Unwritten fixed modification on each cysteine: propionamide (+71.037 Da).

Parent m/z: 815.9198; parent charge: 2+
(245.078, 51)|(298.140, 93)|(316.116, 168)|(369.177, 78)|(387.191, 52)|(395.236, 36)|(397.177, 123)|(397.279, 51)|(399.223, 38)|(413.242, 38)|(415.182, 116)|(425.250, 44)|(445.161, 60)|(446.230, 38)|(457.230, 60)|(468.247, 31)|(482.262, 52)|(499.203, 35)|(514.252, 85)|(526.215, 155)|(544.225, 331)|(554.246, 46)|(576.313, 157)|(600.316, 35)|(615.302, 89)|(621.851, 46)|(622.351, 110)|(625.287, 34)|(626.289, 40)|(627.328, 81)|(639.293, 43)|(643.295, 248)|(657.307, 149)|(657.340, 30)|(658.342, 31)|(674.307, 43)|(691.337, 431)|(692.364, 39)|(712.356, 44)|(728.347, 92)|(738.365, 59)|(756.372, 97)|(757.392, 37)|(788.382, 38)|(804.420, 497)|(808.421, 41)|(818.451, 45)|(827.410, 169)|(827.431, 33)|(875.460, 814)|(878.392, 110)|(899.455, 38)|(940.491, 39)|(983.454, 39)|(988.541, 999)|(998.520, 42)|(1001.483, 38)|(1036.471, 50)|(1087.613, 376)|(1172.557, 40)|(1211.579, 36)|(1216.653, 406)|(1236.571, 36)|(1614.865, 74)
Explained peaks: 576.313 [y5]; 691.337 [y6 +D]; 804.420 [y7 +I]; 875.460 [y8 +A]; 988.541 [y9 +L]; 1087.613 [y10 +V]; 1216.653 [y11 +E]; 245.078 [b2 +ED]; 316.116 [b3 +A]; 415.182 [b4 +V]; 544.225 [b5 +E]; 643.295 [b6 +V]; 756.372 [b7 +L]; 827.410 [b8 +A]; 940.491 [b9 +I]; 674.307 [y6-NH3]; 600.316 [y11-NH3++]; 397.177 [b4-H2O]; 526.215 [b5-H2O]; 625.287 [b6-H2O]; 738.365 [b7-H2O]; 387.191 [a4]; 615.302 [a6]; 397.279 [internal VLAI]; 399.223 [internal AVEV]; 413.242 [internal EVLA]
Candidates:
* EDAVEVLAIDNTSVR, probability 99%
Mods: none
Molecular formula: C68H115N19O27
Precursor mass error: +2.5 ppm
Species: Homo sapiens
Precursor neutral mass: 1629.825 Da
Stretches of unproven order: E1-D2, N11-R15

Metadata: Species sampled: Homo sapiens. Conditions of this sample: material: cerebral cortex; clinical group: chronic traumatic encephalopathy; extract: sarkosyl-insoluble fraction. Proteolytic enzyme: trypsin. Instrument: timsTOF Pro.